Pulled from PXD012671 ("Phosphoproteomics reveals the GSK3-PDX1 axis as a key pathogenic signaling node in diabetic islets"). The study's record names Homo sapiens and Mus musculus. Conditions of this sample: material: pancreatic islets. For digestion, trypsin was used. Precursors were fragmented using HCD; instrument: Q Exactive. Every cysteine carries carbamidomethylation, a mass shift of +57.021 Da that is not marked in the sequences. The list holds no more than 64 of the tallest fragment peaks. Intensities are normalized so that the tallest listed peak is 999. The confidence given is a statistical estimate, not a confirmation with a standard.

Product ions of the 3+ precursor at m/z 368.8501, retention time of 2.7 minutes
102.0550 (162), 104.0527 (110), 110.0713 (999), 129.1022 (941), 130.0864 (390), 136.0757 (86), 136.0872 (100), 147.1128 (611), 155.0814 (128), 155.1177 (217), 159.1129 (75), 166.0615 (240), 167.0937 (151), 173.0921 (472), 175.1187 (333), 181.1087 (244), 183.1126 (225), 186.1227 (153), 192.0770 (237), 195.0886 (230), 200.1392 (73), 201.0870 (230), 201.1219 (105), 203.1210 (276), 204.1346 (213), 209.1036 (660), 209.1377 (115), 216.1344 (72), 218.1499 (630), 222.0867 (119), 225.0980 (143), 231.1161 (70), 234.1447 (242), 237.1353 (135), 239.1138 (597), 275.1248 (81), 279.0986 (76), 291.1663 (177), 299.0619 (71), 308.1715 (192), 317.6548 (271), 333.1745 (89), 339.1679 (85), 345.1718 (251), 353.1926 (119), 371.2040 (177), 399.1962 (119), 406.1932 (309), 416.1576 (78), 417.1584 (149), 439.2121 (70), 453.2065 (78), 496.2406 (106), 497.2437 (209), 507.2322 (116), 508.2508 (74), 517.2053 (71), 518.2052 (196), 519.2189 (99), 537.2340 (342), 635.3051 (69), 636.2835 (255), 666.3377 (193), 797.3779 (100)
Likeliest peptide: AHVMASHHSK
Assignment confidence: secure, 99%
Close rivals: nothing close
Mods: none; Intensity explained: 39%; Bond coverage: 7 of 9; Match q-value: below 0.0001; Measured neutral mass: 1103.528 Da; Stretches of unproven order: A5-H7
Peak identities: 104.05 = immonium M, 110.07 = immonium H, 129.10 = y1-H2O, 130.09 = y1-NH3, 147.11 = y1, 181.11 = a2, 209.10 = b2, 216.13 = y2-H2O, 234.14 = y2, 308.17 = b3, 345.17 = y9^3, 353.19 = y3-H2O, 371.20 = y3, 439.21 = b4, 508.25 = y9-H2O^2, 666.34 = y6, 797.38 = y7